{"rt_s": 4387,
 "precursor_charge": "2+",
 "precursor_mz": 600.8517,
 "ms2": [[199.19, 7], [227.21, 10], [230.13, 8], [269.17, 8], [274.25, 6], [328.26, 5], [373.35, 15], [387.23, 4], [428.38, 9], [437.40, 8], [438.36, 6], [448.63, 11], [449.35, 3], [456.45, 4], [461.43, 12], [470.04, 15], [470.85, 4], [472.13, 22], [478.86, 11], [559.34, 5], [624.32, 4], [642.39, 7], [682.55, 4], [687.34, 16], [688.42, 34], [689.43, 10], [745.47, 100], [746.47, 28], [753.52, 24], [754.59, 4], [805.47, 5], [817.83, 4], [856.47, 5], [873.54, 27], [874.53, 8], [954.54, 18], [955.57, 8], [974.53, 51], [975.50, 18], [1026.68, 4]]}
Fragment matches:
274.25  y2 +VR
559.34  y5 +SVV
688.42  y6 +E
745.47  y7 +G
873.54  y8 +Q
437.40  y8(2+)
974.53  y9 +T
227.21  b2 +IL
328.26  b3 +T
456.45  b4 +Q
642.39  b6 +GE
1026.68  b10
856.47  y8-NH3
478.86  y9-H2O(2+)
624.32  b6-H2O
199.19  a2
373.35  y3 or y7(2+)
428.38  a4 or y8-H2O(2+)
689.43  y6 M+1
746.47  y7 M+1
874.53  y8 M+1
975.50  y9 M+1
Suggested sequence: ILTQGESVVVR
Certainty: 99%
Lower-ranked matches: none
Elemental formula: C52H93N15O17
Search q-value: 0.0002
Protein: FecR protein domain-containing protein (Bd3031, Q6MIW4)
Location: 182-192
Organism: Bdellovibrio bacteriovorus
Order not shown by the fragments: S7-V9

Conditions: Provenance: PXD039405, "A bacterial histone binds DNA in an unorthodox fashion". The sample: organism: Bdellovibrio bacteriovorus; material: cells; extract: sucrose gradient top fraction (soluble cytosolic proteins); method: LTQ Orbitrap Velos, CID, 120 min stepped gradient. Proteolysis: trypsin. The fragments were produced by CID. MS2 resolution: low (0.5 m/z tolerance).